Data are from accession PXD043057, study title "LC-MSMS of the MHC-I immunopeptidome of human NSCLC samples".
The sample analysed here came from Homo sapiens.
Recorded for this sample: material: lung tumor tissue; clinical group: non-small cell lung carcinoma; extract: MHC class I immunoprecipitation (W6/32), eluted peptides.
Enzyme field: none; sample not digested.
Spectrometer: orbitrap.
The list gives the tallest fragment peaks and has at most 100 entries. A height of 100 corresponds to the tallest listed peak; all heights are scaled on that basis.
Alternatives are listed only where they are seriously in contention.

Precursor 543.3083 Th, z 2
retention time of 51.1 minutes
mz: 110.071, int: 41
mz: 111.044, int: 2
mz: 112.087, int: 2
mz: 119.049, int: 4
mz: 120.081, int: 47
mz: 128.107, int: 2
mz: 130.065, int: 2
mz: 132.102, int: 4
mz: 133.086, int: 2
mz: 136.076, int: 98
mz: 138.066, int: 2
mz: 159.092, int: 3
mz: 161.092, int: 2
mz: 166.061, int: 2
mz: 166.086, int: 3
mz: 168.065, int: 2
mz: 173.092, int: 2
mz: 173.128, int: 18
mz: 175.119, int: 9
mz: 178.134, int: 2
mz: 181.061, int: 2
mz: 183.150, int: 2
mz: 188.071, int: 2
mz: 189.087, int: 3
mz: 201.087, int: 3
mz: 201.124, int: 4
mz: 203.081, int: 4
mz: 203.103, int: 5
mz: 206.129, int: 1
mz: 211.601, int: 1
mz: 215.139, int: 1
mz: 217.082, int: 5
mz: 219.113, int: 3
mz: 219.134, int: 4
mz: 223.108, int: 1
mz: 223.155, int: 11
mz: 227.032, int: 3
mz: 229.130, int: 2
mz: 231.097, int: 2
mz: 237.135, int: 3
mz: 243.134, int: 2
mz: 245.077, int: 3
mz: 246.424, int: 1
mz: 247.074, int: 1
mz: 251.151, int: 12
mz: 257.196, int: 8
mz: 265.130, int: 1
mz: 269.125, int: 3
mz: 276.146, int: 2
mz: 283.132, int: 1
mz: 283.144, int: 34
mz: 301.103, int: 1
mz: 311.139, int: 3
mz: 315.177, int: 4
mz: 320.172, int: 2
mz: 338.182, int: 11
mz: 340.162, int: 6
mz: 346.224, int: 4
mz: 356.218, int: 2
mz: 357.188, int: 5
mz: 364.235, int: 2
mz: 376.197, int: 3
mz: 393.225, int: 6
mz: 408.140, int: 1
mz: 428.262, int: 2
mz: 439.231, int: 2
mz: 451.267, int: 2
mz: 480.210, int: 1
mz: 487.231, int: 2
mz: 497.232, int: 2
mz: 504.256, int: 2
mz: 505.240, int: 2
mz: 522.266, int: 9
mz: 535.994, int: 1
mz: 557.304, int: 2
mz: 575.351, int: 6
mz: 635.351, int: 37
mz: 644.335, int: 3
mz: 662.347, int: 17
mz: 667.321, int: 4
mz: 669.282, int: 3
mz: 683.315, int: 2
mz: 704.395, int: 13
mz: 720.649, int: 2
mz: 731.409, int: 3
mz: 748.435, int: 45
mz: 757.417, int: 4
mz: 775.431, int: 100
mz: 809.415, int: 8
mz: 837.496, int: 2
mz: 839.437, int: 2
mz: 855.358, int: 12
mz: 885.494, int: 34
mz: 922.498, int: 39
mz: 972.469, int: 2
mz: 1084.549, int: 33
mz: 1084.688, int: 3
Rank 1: TVHLIEFAR
Estimated probability: 0.99
Modified residues: none
Calculated monoisotopic mass: 1084.6029 Da
Precursor mass error: -0.8 ppm
Matched intensity: 34%
Backbone bonds with an ion: 6 of 8
Source protein: Perilipin-2 (PLIN2, Q99541)
Measured neutral mass: 1084.602 Da
Stretches of unproven order: T1-V2, F7-A8
Peak annotations: F immonium 120.081, y6+ 748.435, H immonium 110.071, y5+ 635.351, y7+ 885.494, a2+ 173.128, b3+ 338.182, y4+ 522.266, y1+ 175.119, y3+ 393.225, b2+ 201.124, y3-NH3+ 376.197, y6-NH3+ 731.409, y4-NH3+ 505.240, y4-H2O+ 504.256, R-NH3 immonium 112.087, y2-NH3+ 229.130, b4+ 451.267, b3-H2O+ 320.172, internal-LIE 356.218, internal-HLI 364.235
Further peaks fit a co-eluting peptide: YFAERVTSL (2+, m/z 543.28): y1+ 132.102, y2+ 219.134, b2+ 311.139, y5+ 575.351, b5+ 667.321, y6+ 704.395, y7+ 775.431, y8+ 922.498